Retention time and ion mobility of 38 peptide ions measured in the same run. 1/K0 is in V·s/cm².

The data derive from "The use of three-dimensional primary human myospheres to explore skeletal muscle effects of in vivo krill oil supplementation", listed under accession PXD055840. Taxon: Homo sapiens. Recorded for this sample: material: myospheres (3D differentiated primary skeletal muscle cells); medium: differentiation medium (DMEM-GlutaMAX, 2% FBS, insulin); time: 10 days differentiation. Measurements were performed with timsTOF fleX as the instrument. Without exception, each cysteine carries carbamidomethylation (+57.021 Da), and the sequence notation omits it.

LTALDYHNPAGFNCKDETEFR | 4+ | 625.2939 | 24.1 min | 0.897
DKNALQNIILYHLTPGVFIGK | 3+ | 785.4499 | 40.1 min | 0.963
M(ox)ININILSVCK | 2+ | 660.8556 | 32.6 min | 0.930
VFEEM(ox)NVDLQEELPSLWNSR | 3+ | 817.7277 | 38.1 min | 0.958
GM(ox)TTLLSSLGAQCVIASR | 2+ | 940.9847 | 33.6 min | 1.108
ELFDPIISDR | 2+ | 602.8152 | 32.4 min | 0.876
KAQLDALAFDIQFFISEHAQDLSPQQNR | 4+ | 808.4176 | 42.0 min | 0.978
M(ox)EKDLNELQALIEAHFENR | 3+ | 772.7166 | 36.6 min | 0.987
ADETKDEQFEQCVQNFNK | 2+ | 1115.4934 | 22.9 min | 1.152
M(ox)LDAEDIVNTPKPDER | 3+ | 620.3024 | 21.9 min | 0.878
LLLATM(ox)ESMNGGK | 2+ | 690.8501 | 22.1 min | 0.937
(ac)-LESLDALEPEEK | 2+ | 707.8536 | 37.5 min | 0.972
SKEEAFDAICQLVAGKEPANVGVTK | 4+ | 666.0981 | 33.0 min | 0.883
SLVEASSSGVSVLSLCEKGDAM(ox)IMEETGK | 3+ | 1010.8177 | 34.6 min | 1.050
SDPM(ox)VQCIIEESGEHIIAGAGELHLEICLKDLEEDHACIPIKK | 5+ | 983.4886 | 40.6 min | 1.099
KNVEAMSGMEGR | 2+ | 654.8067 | 10.4 min | 0.892
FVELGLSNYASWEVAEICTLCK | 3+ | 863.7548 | 41.9 min | 1.042
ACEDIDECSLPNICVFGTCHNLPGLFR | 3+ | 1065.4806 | 38.7 min | 1.094
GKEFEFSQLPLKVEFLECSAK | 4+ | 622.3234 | 35.4 min | 0.902
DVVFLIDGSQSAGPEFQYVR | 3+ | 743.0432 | 38.5 min | 0.950
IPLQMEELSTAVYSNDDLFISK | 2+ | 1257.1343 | 41.0 min | 1.270
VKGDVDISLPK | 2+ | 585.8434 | 19.6 min | 0.889
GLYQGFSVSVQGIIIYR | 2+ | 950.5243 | 39.5 min | 1.120
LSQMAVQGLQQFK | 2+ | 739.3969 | 28.1 min | 0.993
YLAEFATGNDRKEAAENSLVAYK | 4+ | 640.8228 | 23.9 min | 0.859
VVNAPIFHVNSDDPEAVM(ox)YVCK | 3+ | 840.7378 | 29.6 min | 0.937
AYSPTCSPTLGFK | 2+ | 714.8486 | 24.2 min | 0.966
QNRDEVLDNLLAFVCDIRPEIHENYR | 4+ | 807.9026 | 41.9 min | 0.961
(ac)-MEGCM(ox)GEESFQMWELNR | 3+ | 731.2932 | 38.1 min | 0.922
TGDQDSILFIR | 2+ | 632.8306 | 31.3 min | 0.892
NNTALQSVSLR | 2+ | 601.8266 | 36.9 min | 0.870
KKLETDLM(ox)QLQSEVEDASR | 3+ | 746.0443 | 29.0 min | 0.881
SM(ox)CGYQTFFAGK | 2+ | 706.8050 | 25.6 min | 0.944
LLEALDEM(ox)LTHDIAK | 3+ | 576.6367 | 32.8 min | 0.866
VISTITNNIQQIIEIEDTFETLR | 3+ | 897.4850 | 42.1 min | 1.082
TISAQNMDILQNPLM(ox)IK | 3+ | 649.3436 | 35.9 min | 0.885
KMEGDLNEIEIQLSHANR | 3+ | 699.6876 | 28.3 min | 0.929
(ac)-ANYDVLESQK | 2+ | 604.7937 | 8.8 min | 0.880